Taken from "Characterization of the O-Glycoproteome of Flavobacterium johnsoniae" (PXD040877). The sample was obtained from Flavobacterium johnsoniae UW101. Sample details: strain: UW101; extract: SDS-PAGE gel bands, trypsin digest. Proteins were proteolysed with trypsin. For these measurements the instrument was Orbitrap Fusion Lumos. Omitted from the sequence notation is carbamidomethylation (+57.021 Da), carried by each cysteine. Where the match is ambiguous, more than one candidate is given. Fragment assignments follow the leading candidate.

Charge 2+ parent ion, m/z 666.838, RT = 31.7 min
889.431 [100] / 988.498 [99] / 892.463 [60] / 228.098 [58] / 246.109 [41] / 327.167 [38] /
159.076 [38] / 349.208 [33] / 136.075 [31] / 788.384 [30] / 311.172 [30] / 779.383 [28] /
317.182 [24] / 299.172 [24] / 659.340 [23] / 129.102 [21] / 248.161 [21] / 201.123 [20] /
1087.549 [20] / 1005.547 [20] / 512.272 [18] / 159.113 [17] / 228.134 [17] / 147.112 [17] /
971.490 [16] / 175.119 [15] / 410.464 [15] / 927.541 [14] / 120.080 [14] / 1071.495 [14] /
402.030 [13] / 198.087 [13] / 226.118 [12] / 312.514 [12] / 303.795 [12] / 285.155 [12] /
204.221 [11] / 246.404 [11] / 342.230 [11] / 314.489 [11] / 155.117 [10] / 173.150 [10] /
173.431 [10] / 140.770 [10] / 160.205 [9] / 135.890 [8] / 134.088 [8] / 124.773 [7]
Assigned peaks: {"y1 +K": 147.112, "y2 +T": 248.161, "y3 +T": 349.208, "y4 +Y": 512.272, "y5 +F": 659.340, "y6 +E": 788.384, "y7 +T": 889.431, "y8 +V": 988.498, "b2 +TG": 159.076, "b3 +S": 246.109, "y1-H2O": 129.102, "b3-H2O": 228.098, "b4-H2O": 327.167, "int VT": 201.123, "immonium F": 120.080, "immonium Y": 136.075}
Match: TGSVVTEFYTTK [firm]
Chemical formula: C60H93N13O21; Monoisotopic mass: 1331.6609 Da; Share of listed intensity explained: 54%; Cleavages seen: 10 of 11; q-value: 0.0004; Protein: Uncharacterized protein (Fjoh_0601, A5FMD1); Location: 1243-1254; Protein's organism: Flavobacterium johnsoniae; Precursor neutral mass: 1331.661 Da